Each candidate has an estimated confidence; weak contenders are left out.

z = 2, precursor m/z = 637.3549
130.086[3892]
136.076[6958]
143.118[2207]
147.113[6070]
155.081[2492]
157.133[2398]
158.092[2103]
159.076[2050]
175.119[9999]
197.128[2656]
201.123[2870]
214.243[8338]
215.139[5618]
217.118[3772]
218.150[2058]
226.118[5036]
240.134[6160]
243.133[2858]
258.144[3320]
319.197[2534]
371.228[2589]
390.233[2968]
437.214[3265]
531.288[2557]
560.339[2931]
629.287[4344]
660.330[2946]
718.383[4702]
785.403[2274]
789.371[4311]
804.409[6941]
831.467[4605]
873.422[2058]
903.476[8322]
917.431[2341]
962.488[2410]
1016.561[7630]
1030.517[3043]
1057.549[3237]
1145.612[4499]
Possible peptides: {"KEIVEDAVATAK": "99%"}
Monoisotopic mass: 1272.6925 Da
Error: +2.1 ppm
Explained intensity: 46%
Residues the ladder does not order: E5-D6
Peak labels:
y1-NH3 130.086
y1 147.113
y2-NH3 201.123
internal-EI-CO 215.139
y2 218.150
b2-H2O 240.134
internal-EI 243.133
b2 258.144
y3 319.197
b3 371.228
y4 390.233
y6 560.339
b7 785.403
y8 804.409
y9 903.476
y10 1016.561
y11 1145.612

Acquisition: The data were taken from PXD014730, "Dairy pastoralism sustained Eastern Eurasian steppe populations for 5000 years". Sample conditions: organism: Homo sapiens (ancient); material: dental calculus; extract: demineralized, SP3 protein extraction. Proteolytic enzyme: trypsin. Note that the instrument was Q Exactive.